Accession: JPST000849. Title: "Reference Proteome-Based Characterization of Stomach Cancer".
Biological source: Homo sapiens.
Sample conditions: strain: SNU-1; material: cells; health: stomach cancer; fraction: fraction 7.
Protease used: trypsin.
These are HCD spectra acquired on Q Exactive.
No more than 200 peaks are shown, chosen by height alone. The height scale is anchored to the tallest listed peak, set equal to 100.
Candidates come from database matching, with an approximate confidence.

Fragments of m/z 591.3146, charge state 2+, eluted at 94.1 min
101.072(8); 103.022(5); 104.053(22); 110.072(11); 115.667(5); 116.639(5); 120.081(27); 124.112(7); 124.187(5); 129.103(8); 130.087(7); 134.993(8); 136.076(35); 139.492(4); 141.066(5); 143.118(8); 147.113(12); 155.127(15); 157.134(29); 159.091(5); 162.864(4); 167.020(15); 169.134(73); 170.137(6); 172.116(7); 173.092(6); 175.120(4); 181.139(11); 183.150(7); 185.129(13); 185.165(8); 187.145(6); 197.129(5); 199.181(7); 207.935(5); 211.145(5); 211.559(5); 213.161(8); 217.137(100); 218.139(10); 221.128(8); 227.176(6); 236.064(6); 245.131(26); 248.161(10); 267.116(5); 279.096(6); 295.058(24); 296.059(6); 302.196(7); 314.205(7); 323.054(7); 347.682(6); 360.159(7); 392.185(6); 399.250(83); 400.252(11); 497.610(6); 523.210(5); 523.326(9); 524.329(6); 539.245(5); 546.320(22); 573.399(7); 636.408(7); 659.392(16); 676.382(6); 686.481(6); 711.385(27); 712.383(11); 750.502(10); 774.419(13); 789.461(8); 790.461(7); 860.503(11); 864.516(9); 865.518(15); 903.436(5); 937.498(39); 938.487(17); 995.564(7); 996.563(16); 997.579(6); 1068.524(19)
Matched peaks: 155.127 is y1, 302.196 is y2, 399.250 is y3, 546.320 is y4, 659.392 is y5, 774.419 is y6, 937.498 is y7, 1068.524 is y8, 245.131 is b2, 217.137 is a2, 279.096 is internal YD, 392.185 is internal YDI, 104.053 is immonium M, 120.081 is immonium F, 136.076 is immonium Y, 218.139 is a2+i, 400.252 is y3+i
ID: IMYDIFPFK[+8.0142]
P(correct): 99%
Calculated monoisotopic mass: 1180.6082 Da
Mass error: +5.4 ppm
Intensity explained: 42%
Bond coverage: 8 of 8
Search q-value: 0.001
Stretches of unproven order: none